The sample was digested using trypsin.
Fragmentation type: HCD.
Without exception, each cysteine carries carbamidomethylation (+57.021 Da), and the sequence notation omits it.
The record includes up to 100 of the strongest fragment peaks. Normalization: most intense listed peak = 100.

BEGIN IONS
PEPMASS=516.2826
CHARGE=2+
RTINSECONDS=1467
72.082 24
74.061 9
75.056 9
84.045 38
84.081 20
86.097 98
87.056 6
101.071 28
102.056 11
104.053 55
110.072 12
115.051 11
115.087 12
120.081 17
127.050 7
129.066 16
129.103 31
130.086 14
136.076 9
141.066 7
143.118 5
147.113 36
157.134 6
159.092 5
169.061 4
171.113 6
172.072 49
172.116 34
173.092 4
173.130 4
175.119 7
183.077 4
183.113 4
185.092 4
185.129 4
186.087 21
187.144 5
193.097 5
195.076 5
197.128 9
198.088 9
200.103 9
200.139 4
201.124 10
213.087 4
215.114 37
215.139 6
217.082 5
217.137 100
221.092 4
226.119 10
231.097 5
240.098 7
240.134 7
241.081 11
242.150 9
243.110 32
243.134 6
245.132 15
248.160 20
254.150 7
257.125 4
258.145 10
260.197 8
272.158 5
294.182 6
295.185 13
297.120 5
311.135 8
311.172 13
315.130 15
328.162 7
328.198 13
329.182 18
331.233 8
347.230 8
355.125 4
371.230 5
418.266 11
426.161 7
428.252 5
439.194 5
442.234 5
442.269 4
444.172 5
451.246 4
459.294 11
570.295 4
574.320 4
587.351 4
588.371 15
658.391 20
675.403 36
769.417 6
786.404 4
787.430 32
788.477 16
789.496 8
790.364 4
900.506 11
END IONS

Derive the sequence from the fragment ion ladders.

At charge 2+, a precursor m/z of 516.2826 gives a neutral mass of 1030.551 Da.

y ladder, starting at 19.018 for water plus a proton, read from the C-terminus:
y1 147.113: +128.095 = K
y3 331.233: +184.120 = a gap, perhaps A + L/I
y4 459.294: +128.061 = Q
y5 587.351: +128.057 = Q
y6 658.391: +71.040 = A
y7 787.430: +129.039 = E
y8 900.506: +113.076 = L/I
The last y ion falls 131.05 short of MH+, which corresponds to M

Result: MLEAQQ[184.120]K, incomplete where a mass is shown. L = Leu or Ile.

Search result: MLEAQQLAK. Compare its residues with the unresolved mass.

Gap 184.120 -> LA (184.121)
Peptide mass: 1030.548 Da (calculated).

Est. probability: 99%
Fragment annotation: 147.113 (y1), 331.233 (y3), 459.294 (y4), 587.351 (y5), 294.182 (y5²⁺), 658.391 (y6), 787.430 (y7), 900.506 (y8), 245.132 (b2), 129.103 (y1-H2O), 130.086 (y1-NH3), 200.139 (y2-H2O), 201.124 (y2-NH3), 442.269 (y4-NH3), 769.417 (y7-H2O), 217.137 (a2), 328.162 (int AQQ), 442.234 (int LEAQ), 84.045 (immonium E-H2O), 84.081 (immonium K-NH3), 86.097 (immonium L/I), 101.071 (immonium Q), 102.056 (immonium E), 104.053 (immonium M)